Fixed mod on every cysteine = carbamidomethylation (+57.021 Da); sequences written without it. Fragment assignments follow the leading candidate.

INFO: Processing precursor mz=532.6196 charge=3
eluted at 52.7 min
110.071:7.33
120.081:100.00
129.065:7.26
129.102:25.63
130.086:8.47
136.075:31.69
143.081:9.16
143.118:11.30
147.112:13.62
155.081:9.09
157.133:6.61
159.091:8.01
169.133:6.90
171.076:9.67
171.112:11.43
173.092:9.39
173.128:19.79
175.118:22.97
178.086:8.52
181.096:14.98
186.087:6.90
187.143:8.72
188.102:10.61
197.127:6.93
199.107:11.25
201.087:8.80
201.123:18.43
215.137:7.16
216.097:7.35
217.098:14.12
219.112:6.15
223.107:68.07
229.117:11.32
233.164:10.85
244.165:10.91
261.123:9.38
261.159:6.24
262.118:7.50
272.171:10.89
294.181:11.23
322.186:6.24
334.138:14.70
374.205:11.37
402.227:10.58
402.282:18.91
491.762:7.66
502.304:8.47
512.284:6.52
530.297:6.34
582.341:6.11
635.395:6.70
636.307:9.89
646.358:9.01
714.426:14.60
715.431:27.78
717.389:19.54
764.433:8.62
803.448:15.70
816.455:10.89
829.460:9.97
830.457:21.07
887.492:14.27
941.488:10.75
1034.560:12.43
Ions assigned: 147.112 [y1], 402.282 [y3], 646.358 [y5], 717.389 [y6], 816.455 [y7], 887.492 [y8], 1034.560 [y9], 129.102 [y1-H2O], 130.086 [y1-NH3], 223.107 [a2], 530.297 [int PTLFA], 120.081 [F immonium], 136.075 [Y immonium]
Match: SYPTLFAVAEDVRK
Certainty: very strong
Mods: none; Monoisotopic mass: 1594.8355 Da; Backbone bonds with an ion: 7 of 13; From protein: Bromo domain-containing protein (PTTT1_LOCUS29840, A0A8J9S8Y1); Position in protein: 23-36; Protein's organism: Phaeodactylum tricornutum

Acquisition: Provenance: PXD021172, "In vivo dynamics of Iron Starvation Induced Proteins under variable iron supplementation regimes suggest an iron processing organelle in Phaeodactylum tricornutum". organism=Phaeodactylum tricornutum. Sample details: material: cells. The sample was digested using trypsin. Mass spectrometer: Q Exactive Plus.